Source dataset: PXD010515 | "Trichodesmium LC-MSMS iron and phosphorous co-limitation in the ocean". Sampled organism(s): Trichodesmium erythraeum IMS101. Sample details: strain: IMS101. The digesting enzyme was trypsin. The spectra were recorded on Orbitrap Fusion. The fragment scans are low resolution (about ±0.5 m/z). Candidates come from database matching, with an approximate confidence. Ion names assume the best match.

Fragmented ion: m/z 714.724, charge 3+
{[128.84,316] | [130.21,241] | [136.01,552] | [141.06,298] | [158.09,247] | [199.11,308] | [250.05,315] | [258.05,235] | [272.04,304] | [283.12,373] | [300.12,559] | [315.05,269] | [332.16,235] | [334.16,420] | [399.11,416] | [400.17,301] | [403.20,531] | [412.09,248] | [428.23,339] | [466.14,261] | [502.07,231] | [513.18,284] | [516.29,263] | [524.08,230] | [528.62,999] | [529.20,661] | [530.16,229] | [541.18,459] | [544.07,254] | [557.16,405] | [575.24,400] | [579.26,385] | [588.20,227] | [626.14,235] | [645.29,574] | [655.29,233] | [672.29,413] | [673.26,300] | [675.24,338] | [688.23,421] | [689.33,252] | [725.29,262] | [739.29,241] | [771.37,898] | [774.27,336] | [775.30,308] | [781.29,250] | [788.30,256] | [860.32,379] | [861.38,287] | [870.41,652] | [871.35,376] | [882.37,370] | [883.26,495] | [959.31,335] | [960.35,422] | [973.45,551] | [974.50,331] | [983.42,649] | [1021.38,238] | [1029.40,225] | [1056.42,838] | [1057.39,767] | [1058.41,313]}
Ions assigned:
ion	m/z
a2+	272.04
b2+	300.12
y3-NH3+	315.05
y3+	332.16
b3+	399.11
y4+	403.20
y5+	516.29
y10++	528.62
b9++	544.07
y6+	645.29
y7+	774.27
b7+	860.32
b15++	870.41
y9+	959.31
b8+	973.45
b8+ 13C	974.50
y10+	1056.42
Ranking:
  IWVFKGEIIPGQEEIANAK, probability 99%
Modifications: none
Chemical formula: C100H156N24O28
Intensity explained: 32%
Observed mass: 2141.150 Da
Order not fixed by the main ion series: I1-W2, F4-E7, G11-Q12, N17-K19